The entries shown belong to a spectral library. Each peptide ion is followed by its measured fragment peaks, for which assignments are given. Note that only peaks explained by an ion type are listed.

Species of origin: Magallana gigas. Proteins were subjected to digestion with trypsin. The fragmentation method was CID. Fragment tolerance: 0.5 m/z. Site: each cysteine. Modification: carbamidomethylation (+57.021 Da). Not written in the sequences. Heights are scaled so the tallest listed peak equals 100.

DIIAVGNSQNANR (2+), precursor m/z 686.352
289.26 6 y2
342.29 14 b3
413.33 30 b4
414.33 5 b4 13C
474.26 15 y4
484.29 10 a5
512.35 47 b5
513.31 10 b5 13C
515.73 11 y10 2+
569.37 14 b6
572.53 42 y11 2+
602.38 7 y5
666.45 7 b7-NH3
672.28 6 y6-NH3
677.65 90 precursor-H2O 2+
770.50 8 b8
803.38 16 y7
843.42 25 y8-NH3
844.55 10 y8-NH3 13C
860.46 100 y8
861.45 34 y8 13C
898.51 7 b9
959.46 29 y9
960.42 13 y9 13C
1013.53 6 y10-NH3
1030.54 19 y10
1031.50 8 y10 13C
1083.56 8 b11
Conf.: secure, 99%

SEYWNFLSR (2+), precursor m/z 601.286
217.10 19 b2
262.22 23 y2
375.30 27 y3
380.22 20 b3
493.32 100 y7 2+
522.33 28 y4
558.06 11 y8 2+
566.27 27 b4
592.47 59 precursor-H2O 2+
636.40 59 y5
810.31 10 b6-NH3
822.48 75 y6
923.46 12 b7-NH3
940.44 17 b7
985.48 94 y7
986.47 19 y7 13C
Conf.: secure, 99%

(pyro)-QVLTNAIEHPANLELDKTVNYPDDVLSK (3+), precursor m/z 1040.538
610.29 100 b6
611.28 26 b6 13C
689.85 31 y12 2+
773.45 71 y7
774.45 32 y7 13C
804.17 26 y14 2+
936.45 44 y8
977.01 25 b18-H2O 2+
982.15 28 y17 2+
986.15 34 b18 2+
989.56 48 b9
990.61 25 b9 13C
1017.67 43 y18 2+
1050.43 26 y9
1066.17 72 y19 2+
1134.76 88 y20 2+
1149.56 43 y10
1150.60 28 y10 13C
1199.27 76 y21 2+
1250.58 51 y11
1251.74 34 y11 13C
1255.48 29 y22 2+
1291.27 23 y23 2+
1337.95 63 b24 2+
1348.37 29 y24 2+
1378.78 22 y12
1384.68 22 b13
1741.85 32 b16
Conf.: secure, 99%

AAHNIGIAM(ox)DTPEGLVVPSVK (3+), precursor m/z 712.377
412.35 7 y4-H2O
430.28 44 y4
431.35 12 y4 13C
507.35 8 b5
512.93 100 y10 2+
529.30 23 y5
556.38 59 b11 2+
563.53 7 y11 2+
628.40 26 y6
629.36 9 y6 13C
669.41 22 b13 2+
677.42 16 b7
698.04 20 b14 2+
748.43 6 b8
754.51 26 b15 2+
798.57 26 y8
799.60 11 y8 13C
803.80 23 b16 2+
815.12 7 y16 2+
853.59 59 b17 2+
895.44 13 b9
927.54 8 y9
1024.49 52 y10
1025.53 29 y10 13C
1111.46 33 b11
1112.50 20 b11 13C
Conf.: secure, 99%